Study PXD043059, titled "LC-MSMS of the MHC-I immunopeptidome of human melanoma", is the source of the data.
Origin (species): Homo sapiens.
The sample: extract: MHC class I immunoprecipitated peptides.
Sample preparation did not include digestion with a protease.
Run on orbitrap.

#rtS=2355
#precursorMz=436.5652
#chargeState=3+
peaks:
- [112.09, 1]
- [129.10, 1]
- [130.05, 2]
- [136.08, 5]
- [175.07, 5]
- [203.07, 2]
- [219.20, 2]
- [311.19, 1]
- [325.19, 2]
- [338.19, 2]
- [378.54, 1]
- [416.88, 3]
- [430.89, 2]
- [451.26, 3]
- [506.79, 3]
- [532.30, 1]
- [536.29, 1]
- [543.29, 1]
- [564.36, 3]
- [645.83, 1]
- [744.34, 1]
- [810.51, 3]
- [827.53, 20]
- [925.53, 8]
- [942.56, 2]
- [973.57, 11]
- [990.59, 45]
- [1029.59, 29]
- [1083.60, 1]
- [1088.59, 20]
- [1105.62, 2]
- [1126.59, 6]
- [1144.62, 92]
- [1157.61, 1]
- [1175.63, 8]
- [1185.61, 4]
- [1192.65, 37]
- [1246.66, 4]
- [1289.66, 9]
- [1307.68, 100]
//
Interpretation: DSDNRRIIRY, 0.99
Modified residues: none; Explained intensity: 56%; Bonds covered: 6 of 9; Source protein: Ras GTPase-activating protein-binding protein 2 (G3BP2, Q9UN86); Precursor neutral mass: 1306.674 Da; Stretches of unproven order: N4-R6, I8-R9
Peak labels: y3 = 451.26, y4 = 564.36, y7 = 990.59, y8 = 1105.62, y9 = 1192.65, b2 = 203.07, b6 = 744.34, b9 = 1126.59, y7-NH3 = 973.57, y8-NH3 = 1088.59, y9-NH3 = 1175.63, a2 = 175.07, precursor-NH3(3+) = 430.89, precursor = 1307.68, imm R-NH3 = 112.09, imm Y = 136.08